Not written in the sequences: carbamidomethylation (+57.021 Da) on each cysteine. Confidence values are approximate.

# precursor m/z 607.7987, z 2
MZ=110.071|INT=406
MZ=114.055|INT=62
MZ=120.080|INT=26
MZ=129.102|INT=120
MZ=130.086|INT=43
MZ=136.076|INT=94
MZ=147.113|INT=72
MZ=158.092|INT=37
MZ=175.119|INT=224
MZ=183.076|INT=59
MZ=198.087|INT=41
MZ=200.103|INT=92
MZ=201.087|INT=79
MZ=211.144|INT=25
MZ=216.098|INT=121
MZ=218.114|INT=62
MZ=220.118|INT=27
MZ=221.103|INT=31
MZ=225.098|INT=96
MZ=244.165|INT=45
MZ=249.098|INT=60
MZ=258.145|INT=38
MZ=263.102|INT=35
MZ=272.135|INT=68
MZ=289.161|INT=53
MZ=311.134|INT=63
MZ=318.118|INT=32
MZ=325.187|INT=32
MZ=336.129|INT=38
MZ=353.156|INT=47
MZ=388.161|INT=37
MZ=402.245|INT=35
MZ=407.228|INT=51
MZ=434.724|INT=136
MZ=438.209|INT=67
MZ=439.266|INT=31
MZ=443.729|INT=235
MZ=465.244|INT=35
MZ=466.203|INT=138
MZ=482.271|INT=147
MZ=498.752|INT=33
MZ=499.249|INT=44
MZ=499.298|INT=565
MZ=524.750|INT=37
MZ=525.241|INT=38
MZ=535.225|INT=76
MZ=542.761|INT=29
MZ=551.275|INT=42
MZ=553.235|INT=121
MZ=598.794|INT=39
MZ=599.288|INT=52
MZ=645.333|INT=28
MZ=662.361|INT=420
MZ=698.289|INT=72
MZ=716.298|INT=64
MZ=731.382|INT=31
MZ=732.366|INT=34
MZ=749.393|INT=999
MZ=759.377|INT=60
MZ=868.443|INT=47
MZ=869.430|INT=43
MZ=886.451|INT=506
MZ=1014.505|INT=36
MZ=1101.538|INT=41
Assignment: [Acetyl]-ASQHSYPLNR - very high, 99%
Modified residues: acetylation on the N-terminus
Monoisotopic mass: 1213.5840 Da
Cleavages seen: 9 of 9
Source protein: Protein chibby homolog 2 (CBY2, Q8NA61)
Protein positions: 85-94
Protein's organism: Homo sapiens
Precursor neutral mass: 1213.583 Da
Order taken from the database: none
Peak identities: imm. H = 110.071, b1 = 114.055, imm. Y = 136.076, y1-NH3 = 158.092, y1 = 175.119, b2-H2O = 183.076, internal SQ-H2O = 198.087, b2 = 201.087, internal PL = 211.144, internal SQ = 216.098, internal HS = 225.098, y2-NH3 = 272.135, y2 = 289.161, b3-H2O = 311.134, internal PLN = 325.187, internal SQH = 353.156, internal HSY = 388.161, y3 = 402.245, y7-H2O++ = 434.724, a4 = 438.209, y7++ = 443.729, b4 = 466.203, y4-NH3 = 482.271, y8-H2O++ = 498.752, y8-NH3++ = 499.249, y4 = 499.298, a5 = 525.241, b5-H2O = 535.225, y9-NH3++ = 542.761, y9++ = 551.275, b5 = 553.235, precursor-H2O++ = 598.794, precursor-NH3++ = 599.288, y5-NH3 = 645.333, y5 = 662.361, b6-H2O = 698.289, b6 = 716.298, y6-H2O = 731.382, y6-NH3 = 732.366, y6 = 749.393, y7-H2O = 868.443, y7-NH3 = 869.430, y7 = 886.451, y8 = 1014.505, y9 = 1101.538

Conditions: Taxonomy: Homo sapiens. Conditions of this sample: clinical group: histologically normal; time: adult; material: ovary; extract: SDS-PAGE gel protein fractionation; method: gel fractionation, LTQ Orbitrap Elite; fraction: 16. The experiment used HCD for fragmentation.